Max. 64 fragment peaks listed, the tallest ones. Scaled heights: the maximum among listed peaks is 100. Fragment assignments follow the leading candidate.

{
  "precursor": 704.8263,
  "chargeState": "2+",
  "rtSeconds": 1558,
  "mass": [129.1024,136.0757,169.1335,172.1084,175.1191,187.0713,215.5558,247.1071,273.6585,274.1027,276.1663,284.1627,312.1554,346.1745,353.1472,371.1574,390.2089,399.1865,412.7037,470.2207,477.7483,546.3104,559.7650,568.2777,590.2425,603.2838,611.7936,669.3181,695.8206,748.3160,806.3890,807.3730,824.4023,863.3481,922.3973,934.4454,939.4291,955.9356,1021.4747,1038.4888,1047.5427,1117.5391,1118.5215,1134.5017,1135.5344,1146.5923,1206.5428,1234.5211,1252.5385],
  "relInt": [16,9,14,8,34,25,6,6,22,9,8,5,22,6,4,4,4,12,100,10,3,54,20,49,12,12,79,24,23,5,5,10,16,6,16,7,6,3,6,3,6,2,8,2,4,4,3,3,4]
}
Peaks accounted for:
175.1191: y1 +R
276.1663: y2 +T
546.3104: y5 +GGR
824.4023: y7 +YD
412.7037: y7 2+
939.4291: y8 +D
1038.4888: y9 +V
1135.5344: y10 +P
568.2777: y10 2+
611.7936: y11 2+ +S
187.0713: b2 +GE
274.1027: b3 +S
371.1574: b4 +P
470.2207: b5 +V
748.3160: b7 +DY
863.3481: b8 +D
1234.5211: b12
806.3890: y7-H2O
807.3730: y7-NH3
922.3973: y8-NH3
1021.4747: y9-NH3
1117.5391: y10-H2O
1118.5215: y10-NH3
559.7650: y10-NH3 2+
603.2838: y11-NH3 2+
353.1472: b4-H2O
1206.5428: a12
695.8206: precursor-H2O 2+
284.1627: SPV internal
312.1554: PVD internal
399.1865: SPVD internal
590.2425: PVDYD internal
136.0757: Imm-Y
Candidates, best first:
#1 GESPVDYDGGRTR (firm, 99%)
Molecular formula: C57H89N19O23 | Matched intensity: 81% | Bond coverage: 9 of 12 | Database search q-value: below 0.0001 | Protein match: Protein disulfide-isomerase A6 (Pdia6, Q922R8) | Protein's organism: Mus musculus | Order not shown by the fragments: G1-E2, G9-R11

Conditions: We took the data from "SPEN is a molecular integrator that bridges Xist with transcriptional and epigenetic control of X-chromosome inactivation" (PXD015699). This sample is of Mus musculus origin. Sample conditions: material: nuclear extract; extract: GFP-trap immunoprecipitate. Proteins were subjected to digestion with trypsin. The mass spectrometer used was Q Exactive HF-X, with HCD as the fragmentation method.